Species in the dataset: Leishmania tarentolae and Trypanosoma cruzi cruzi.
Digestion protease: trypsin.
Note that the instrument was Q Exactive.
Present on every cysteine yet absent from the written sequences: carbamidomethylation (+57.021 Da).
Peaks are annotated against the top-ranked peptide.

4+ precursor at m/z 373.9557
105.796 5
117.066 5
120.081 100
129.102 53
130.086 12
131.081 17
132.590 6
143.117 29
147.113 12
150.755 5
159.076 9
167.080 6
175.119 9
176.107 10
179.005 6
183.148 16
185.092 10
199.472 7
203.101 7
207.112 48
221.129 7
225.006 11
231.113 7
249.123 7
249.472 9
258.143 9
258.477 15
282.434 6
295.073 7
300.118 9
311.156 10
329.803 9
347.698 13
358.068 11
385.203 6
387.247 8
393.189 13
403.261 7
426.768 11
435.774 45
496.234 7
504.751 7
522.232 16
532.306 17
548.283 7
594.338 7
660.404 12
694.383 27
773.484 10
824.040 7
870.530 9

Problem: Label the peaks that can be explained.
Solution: 120.081 -> F immonium, 129.102 -> y1-H2O, 130.086 -> y1-NH3, 131.081 -> a2, 147.113 -> y1, 159.076 -> b2, 258.143 -> y2-NH3, 387.247 -> y6++, 403.261 -> y3, 426.768 -> y7-H2O++, 435.774 -> y7++, 532.306 -> y4, 594.338 -> y10++, 660.404 -> y5, 773.484 -> y6, 870.530 -> y7

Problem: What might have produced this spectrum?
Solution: ASFTTDPLKEKQK (99%)

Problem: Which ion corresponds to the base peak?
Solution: The peak at m/z 120.081 belongs to F immonium, i.e. the immonium ion of phenylalanine.

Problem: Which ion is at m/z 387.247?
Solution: m/z 387.247 = y6++; the last 6 residues (LKEKQK), charge 2+.

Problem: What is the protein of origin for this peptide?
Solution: Uncharacterized protein (C3747_264g21, A0A2V2VJD3, Trypanosoma cruzi), residues 37 to 49 (not unique: other genes encoding it, 2).